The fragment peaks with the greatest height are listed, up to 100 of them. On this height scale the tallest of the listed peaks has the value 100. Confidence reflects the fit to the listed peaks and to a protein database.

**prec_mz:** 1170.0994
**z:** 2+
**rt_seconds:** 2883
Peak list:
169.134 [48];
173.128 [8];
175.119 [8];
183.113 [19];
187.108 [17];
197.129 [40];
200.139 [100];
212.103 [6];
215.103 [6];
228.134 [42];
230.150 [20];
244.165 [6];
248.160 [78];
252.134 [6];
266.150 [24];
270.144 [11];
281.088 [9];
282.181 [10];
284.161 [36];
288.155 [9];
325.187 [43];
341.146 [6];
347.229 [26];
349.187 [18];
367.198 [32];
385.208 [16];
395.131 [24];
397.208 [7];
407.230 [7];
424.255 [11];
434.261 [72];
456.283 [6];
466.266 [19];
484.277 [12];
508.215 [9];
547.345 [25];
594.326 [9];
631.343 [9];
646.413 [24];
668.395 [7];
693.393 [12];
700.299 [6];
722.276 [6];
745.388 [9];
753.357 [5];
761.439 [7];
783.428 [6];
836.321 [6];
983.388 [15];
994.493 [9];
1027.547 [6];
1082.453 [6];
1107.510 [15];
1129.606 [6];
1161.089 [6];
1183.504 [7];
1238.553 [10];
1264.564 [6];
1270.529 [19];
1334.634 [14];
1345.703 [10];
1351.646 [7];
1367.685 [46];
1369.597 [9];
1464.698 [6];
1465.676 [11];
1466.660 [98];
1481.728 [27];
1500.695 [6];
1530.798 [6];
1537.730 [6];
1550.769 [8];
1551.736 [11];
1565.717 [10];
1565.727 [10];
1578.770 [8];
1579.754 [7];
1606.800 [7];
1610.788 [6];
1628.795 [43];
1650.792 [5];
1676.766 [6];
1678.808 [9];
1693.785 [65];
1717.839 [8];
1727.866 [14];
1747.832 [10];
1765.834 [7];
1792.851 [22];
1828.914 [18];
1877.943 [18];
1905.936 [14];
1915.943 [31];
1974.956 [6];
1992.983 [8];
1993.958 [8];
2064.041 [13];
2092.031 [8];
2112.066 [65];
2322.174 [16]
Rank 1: NLPVSTVFNPNEMIDVISVTK and a sodium ion in place of a proton (+21.982 Da), position not fixed by the fragments
How sure: 90%
Neutral mass: 2338.184 Da
Peak labels: 248.160 (y2) | 347.229 (y3) | 434.261 (y4) | 547.345 (y5) | 646.413 (y6) | 761.439 (y7) | 1367.685 (y12) | 1481.728 (y13) | 1628.795 (y14) | 1727.866 (y15) | 1828.914 (y16) | 1915.943 (y17) | 2112.066 (y19) | 228.134 (b2) | 325.187 (b3) | 424.255 (b4) | 1334.634 (b12) | 1465.676 (b13) | 1578.770 (b14) | 1693.785 (b15) | 1792.851 (b16) | 1905.936 (b17) | 1992.983 (b18) | 2092.031 (b19) | 230.150 (y2-H2O) | 1464.698 (y13-NH3) | 1610.788 (y14-H2O) | 407.230 (b4-NH3) | 594.326 (b6-H2O) | 693.393 (b7-H2O) | 1676.766 (b15-NH3) | 1974.956 (b18-H2O) | 200.139 (a2) | 1550.769 (a14) | 1877.943 (a17) | 2064.041 (a19) | 1161.089 (prec-H2O(2+)) | 169.134 (int. PV-CO) | 187.108 (int. VS) | 197.129 (int. PV) | 212.103 (int. NP) | 215.103 (int. DV) | 266.150 (int. PVS-H2O) | 270.144 (int. VST-H2O) | 284.161 (int. PVS) | 288.155 (int. VST) | 385.208 (int. PVST) | 484.277 (int. PVSTV) | 631.343 (int. PVSTVF) | 722.276 (int. PNE(+21.98)MID)

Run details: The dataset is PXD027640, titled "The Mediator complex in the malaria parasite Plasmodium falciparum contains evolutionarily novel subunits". Biological source: Plasmodium falciparum 3D7. Conditions of this sample: strain: 3D7; genotype: PfMed31 HA-tagged; treatment: bait: PfMed31-HA. Digestion: trypsin. Acquisition instrument: Q Exactive.